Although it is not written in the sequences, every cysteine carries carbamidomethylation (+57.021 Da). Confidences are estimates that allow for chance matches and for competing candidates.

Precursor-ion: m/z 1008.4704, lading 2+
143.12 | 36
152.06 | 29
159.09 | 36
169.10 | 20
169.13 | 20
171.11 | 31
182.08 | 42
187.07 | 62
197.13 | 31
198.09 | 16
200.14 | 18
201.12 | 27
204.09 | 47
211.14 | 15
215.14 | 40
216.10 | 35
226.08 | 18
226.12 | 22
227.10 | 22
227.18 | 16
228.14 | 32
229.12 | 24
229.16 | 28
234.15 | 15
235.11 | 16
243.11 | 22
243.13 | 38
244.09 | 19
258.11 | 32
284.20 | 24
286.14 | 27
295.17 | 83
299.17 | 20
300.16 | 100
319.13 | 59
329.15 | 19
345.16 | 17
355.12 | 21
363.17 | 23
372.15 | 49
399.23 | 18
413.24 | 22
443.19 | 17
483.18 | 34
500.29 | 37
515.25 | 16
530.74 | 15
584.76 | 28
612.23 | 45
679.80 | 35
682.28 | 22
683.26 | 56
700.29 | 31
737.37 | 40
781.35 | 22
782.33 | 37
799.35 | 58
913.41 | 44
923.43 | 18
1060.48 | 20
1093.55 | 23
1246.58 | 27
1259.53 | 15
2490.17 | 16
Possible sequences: {"QENQEAVGGFFSQIGELY": 0.90}
Modifications: none
Calculated monoisotopic mass: 2014.9272 Da
Intensity explained: 43%
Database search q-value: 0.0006
Source protein: Protein NipSnap homolog 1 (Nipsnap1, O55125)
Residues: 212-229
Protein's organism: Mus musculus
Measured neutral mass: 2014.926 Da
Termini: one end was not made by the enzyme
Stretches of unproven order: Q1-E2, Q4-A6, F11-E16
Ion assignments: 182.08 = y1 +Y | 295.17 = y2 +L | 258.11 = b2 +QE | 372.15 = b3 +N | 700.29 = b6 +QEA | 799.35 = b7 +V | 913.41 = b9 +GG | 1060.48 = b10 +F | 355.12 = b3-NH3 | 483.18 = b4-NH3 | 612.23 = b5-NH3 | 682.28 = b6-H2O | 683.26 = b6-NH3 | 781.35 = b7-H2O | 782.33 = b7-NH3 | 228.14 = internal AVG | 299.17 = internal QIG | 300.16 = internal EAV | 329.15 = internal QEA | 345.16 = internal FSQ-H2O | 363.17 = internal FSQ | 413.24 = internal IGEL | 443.19 = internal NQEA

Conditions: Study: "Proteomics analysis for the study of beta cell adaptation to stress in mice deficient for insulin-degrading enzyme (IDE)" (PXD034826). The sample originates from Mus musculus. Sample details: strain: NOD; material: pancreatic islets. Proteins were cut into peptides with trypsin. Instrument: timsTOF. Fragment m/z values are singly charged equivalents where a charge could be assigned, and as recorded otherwise.